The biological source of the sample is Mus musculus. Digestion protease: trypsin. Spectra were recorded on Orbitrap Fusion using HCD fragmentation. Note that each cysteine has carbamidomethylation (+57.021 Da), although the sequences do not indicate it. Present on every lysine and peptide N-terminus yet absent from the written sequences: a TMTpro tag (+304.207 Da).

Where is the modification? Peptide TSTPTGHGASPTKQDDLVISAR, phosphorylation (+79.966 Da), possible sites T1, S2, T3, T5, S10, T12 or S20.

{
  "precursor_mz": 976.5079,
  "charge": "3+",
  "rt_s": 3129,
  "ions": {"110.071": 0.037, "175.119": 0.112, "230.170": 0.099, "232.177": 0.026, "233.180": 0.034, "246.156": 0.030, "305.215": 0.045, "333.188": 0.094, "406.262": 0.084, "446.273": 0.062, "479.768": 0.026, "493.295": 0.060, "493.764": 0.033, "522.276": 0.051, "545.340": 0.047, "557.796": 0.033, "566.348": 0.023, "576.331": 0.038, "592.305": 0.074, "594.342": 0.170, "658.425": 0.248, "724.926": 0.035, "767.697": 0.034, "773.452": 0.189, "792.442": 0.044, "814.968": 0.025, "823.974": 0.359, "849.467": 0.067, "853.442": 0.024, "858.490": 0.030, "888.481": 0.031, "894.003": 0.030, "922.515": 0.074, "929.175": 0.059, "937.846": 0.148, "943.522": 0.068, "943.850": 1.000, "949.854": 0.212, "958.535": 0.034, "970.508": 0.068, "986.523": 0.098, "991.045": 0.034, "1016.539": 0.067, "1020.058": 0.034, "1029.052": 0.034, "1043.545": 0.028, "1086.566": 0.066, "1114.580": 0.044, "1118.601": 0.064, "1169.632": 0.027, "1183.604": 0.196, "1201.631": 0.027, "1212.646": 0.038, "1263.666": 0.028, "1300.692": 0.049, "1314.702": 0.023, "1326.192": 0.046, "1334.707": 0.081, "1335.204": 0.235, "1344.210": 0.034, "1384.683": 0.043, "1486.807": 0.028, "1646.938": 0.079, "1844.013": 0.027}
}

S10 fits y12++ at 823.974 and y12 at 1646.938; the alternative, T12, fails to. Ion(s) b8++ at 522.276, b6 at 849.467 and b7 at 986.523: match for S10, no match for T5. Take b3 at 594.342, b6 at 849.467 and b7 at 986.523: this evidence fits S10 and not T3. The modified residue is S10: TSTPTGHGAS(ph)PTKQDDLVISAR.

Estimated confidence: 99%
Labelled peaks: imm. H 110.071, y1 175.119, y2 246.156, intact tag 305.215, y3 333.188, b1 406.262, y4 446.273, b2 493.295, b7++ 493.764, b8++ 522.276, y5 545.340, b9++ 557.796, a3 566.348, b3-H2O 576.331, b10-H3PO4++ 592.305, b3 594.342, y6 658.425, y10++ 724.926, y7 773.452, b5 792.442, y12-H2O++ 814.968, y12++ 823.974, b6 849.467, y13-H3PO4++ 858.490, y8 888.481, y14-H3PO4++ 894.003, y15-H3PO4++ 922.515, prec-H3PO4+++ 943.850, a7 958.535, prec-H2O+++ 970.508, b7 986.523, y16-H3PO4++ 991.045, y9 1016.539, b15-H3PO4++ 1029.052, b8 1043.545, b16-H3PO4++ 1086.566, b9 1114.580, y19-H3PO4++ 1118.601, b10-H3PO4 1183.604, y21-H3PO4++ 1212.646, y12 1646.938, y15-H3PO4 1844.013